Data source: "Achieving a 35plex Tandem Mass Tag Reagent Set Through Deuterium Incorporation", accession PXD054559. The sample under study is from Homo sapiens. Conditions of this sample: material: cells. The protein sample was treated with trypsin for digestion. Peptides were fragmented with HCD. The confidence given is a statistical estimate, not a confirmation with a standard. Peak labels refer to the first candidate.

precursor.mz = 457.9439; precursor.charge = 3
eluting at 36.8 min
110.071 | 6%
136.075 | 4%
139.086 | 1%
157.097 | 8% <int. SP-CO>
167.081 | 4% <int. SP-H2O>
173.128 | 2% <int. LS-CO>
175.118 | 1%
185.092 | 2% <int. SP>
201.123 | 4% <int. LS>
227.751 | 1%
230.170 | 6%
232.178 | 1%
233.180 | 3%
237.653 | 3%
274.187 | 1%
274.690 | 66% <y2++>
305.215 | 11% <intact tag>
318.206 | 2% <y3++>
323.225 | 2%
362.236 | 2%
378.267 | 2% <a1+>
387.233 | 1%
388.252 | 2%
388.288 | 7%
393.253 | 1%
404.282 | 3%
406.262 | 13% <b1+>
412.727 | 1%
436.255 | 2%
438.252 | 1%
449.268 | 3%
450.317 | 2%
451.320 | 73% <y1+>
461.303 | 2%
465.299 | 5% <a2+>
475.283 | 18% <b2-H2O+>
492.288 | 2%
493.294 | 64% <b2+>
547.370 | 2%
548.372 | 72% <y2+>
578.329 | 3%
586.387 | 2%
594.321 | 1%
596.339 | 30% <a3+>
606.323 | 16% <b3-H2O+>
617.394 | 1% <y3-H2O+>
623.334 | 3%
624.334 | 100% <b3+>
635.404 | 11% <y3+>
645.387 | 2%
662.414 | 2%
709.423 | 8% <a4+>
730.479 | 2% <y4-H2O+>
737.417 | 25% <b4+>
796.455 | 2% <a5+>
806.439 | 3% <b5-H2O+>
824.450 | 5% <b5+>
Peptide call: [+304.2071]-TSMLSPK[+304.2071] (confidence 99%)
Intensity explained: 88%; Bond coverage: 6 of 6; Protein match: Vacuolar protein sorting-associated protein 35 (VPS35, Q96QK1); Residues: 55-61; Protein's organism: Homo sapiens; Order taken from the database: none